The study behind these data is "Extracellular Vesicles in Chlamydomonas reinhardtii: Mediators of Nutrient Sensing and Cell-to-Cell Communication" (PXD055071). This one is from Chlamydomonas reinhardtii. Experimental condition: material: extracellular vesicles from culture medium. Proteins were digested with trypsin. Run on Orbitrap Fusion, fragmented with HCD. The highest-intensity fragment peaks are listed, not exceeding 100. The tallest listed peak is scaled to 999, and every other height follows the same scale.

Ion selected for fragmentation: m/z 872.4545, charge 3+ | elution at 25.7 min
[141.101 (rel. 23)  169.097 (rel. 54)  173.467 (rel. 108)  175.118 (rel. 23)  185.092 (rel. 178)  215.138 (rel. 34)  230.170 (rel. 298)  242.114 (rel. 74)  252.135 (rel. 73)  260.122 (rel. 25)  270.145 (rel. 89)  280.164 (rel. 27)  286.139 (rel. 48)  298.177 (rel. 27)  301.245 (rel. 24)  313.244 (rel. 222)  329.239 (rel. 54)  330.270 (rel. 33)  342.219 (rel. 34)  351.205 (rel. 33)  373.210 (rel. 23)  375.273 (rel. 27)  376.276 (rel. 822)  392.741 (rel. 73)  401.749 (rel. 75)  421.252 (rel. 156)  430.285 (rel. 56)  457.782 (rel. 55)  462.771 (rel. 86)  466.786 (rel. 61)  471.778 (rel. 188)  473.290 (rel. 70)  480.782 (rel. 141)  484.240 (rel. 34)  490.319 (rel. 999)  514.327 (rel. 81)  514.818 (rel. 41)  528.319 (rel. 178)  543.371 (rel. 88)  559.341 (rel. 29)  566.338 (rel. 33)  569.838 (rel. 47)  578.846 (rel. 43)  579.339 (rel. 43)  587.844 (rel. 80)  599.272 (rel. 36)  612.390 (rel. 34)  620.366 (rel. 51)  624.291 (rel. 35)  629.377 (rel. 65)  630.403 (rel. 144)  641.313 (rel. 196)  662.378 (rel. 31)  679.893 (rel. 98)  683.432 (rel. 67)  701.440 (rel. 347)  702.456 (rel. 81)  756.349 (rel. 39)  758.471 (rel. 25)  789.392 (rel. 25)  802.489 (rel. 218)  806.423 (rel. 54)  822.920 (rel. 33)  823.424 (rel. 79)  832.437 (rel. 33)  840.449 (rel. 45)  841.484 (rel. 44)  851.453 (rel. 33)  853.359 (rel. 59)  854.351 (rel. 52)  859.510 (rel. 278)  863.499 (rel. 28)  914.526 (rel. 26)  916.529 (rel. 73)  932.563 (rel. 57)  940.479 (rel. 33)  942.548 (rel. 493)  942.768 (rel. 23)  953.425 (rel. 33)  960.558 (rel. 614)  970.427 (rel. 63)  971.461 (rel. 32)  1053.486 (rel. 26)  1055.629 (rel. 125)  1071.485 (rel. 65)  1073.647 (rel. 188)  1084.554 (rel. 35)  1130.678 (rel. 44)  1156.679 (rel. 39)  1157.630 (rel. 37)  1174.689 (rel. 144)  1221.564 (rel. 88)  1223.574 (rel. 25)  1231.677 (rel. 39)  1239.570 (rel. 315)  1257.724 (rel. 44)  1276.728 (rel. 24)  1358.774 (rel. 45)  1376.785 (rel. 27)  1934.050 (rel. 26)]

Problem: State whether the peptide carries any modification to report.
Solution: Yes. Modification(s): a TMT 6/10/11-plex tag on the N-terminus, trioxidation on C19 and a TMT 6/10/11-plex tag on K21.

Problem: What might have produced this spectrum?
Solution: [+229.1629]-VTLSATGTITTTPATVDDC[+47.9847]NK[+229.1629]
Reliability: high

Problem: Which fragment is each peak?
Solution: y2 490.32, y1 376.28, b8 960.56, b8-H2O 942.55, b5 701.44, y9 1239.57, tag ion 230.17, b7 859.51, b6 802.49, y3 641.31, b9 1073.65, b10 1174.69, b4 630.40, b9-H2O 1055.63, int. TPA 270.15, b3 543.37, y9-H2O 1221.56, int. SAT-H2O 242.11, int. TPA-H2O 252.14, y2-NH3 473.29, b5-H2O 683.43, y7 1071.49, y6 970.43, y5-H2O 853.36, a8 932.56, b2 430.29, int. PA 169.10, b1 329.24, b12-H2O 1358.77, b11-H2O 1257.72, b10-H2O 1156.68, int. PATVDD 599.27, y3-NH3 624.29, int. TL 215.14, int. PATVD 484.24, b4-H2O 612.39, b12 1376.79, int. SAT 260.12, a1 301.25, int. TLSA 373.21, int. PA-CO 141.10